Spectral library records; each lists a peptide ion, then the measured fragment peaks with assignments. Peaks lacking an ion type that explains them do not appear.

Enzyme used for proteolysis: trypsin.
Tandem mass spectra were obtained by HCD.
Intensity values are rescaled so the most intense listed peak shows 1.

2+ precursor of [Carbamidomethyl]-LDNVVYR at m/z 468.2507
Peak: 72.081 / 0.06 imm(V),
Peak: 86.097 / 0.23 imm(L/I),
Peak: 87.056 / 0.04 imm(N),
Peak: 136.076 / 0.03 imm(Y),
Peak: 143.118 / 1.00 a(1),
Peak: 158.092 / 0.02 y(1)-NH3,
Peak: 175.119 / 0.12 y(1),
Peak: 186.123 / 0.04 int. NV-CO,
Peak: 214.119 / 0.04 int. NV,
Peak: 230.077 / 0.06 int. DN,
Peak: 258.145 / 0.05 a(2),
Peak: 286.140 / 0.09 b(2),
Peak: 321.155 / 0.05 y(2)-NH3,
Peak: 329.146 / 0.04 int. DNV,
Peak: 338.183 / 0.09 y(2),
Peak: 400.182 / 0.05 b(3),
Peak: 420.223 / 0.03 y(3)-NH3,
Peak: 437.251 / 0.15 y(3),
Peak: 499.246 / 0.01 b(4),
Peak: 536.318 / 0.05 y(4),
Peak: 633.336 / 0.02 y(5)-NH3,
Peak: 650.361 / 0.21 y(5),
Peak: 748.359 / 0.01 y(6)-NH3,
Peak: 765.388 / 0.22 y(6)
Assignment confidence: 90%